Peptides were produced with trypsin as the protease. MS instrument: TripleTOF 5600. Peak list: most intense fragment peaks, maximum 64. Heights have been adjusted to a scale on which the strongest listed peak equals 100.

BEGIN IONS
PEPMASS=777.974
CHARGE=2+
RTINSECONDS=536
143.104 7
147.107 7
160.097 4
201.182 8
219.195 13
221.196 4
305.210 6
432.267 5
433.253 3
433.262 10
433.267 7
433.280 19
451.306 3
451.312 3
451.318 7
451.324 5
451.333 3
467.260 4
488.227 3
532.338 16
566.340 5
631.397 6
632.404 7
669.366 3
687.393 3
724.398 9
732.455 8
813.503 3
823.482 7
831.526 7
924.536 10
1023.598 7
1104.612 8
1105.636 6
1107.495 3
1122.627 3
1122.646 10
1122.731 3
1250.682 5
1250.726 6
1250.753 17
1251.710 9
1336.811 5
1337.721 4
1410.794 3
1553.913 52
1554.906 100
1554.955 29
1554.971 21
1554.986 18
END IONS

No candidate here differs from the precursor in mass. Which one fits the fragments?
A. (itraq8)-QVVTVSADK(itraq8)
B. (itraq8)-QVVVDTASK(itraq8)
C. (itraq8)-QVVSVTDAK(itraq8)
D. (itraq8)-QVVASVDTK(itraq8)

Choice A, (itraq8)-QVVTVSADK(itraq8). Ion types: b and y; matched: 12 for A, 8 for B, 8 for C and 8 for D.

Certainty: 0.99
Peak assignments:
305.210: intact tag
433.267: b_1
451.318: y_1
532.338: b_2
566.340: y_2
631.397: b_3
732.455: b_4
813.503: b_5-H2O
823.482: y_5
831.526: b_5
924.536: y_6
1023.598: y_7
1104.612: b_8
1105.636: y_8-NH3
1122.646: y_8